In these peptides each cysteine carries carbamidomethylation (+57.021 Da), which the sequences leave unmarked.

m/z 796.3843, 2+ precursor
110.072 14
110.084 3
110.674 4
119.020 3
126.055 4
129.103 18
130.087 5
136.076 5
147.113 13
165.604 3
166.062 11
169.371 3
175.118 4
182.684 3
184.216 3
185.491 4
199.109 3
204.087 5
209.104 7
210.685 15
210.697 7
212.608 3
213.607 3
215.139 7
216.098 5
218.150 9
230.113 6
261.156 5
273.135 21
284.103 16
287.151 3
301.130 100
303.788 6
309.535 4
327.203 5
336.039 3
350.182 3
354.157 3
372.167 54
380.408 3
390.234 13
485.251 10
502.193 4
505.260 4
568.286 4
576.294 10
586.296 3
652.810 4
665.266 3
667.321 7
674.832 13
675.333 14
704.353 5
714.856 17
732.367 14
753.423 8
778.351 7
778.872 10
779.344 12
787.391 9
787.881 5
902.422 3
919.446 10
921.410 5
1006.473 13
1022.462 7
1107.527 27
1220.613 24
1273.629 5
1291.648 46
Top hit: YHALTSSQQADTAAK (0.90)
Elemental formula: C67H106N20O25
Theoretical neutral mass: 1590.7638 Da
Error: -6.1 ppm
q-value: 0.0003
From protein: Alpha-actinin-1-like (LOC116297027, A0A6P8HXB0)
Location: 241-255
Peptide ends: one end was not made by the enzyme
What each peak is: {"110.072": "immonium H", "129.103": "y1-H2O", "130.087": "y1-NH3", "136.076": "immonium Y", "147.113": "y1", "209.104": "internal HA", "215.139": "internal LT", "216.098": "internal SQ", "218.150": "y2", "273.135": "a2", "301.130": "b2", "354.157": "b3-H2O", "372.167": "b3", "390.234": "y4", "485.251": "b4", "505.260": "y5", "568.286": "b5-H2O", "576.294": "y6", "586.296": "b5", "704.353": "y7", "714.856": "y14++", "787.391": "p-H2O++", "787.881": "p-NH3++", "902.422": "y9-NH3", "919.446": "y9", "1006.473": "y10", "1107.527": "y11", "1220.613": "y12", "1273.629": "y13-H2O", "1291.648": "y13"}

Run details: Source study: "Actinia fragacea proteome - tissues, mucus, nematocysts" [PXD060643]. The sample was obtained from Actinia fragacea. Recorded for this sample: extract: SDT buffer protein extract, trypsin digest. The proteins underwent trypsin digestion. Instrument = Q Exactive HF; fragmentation = HCD.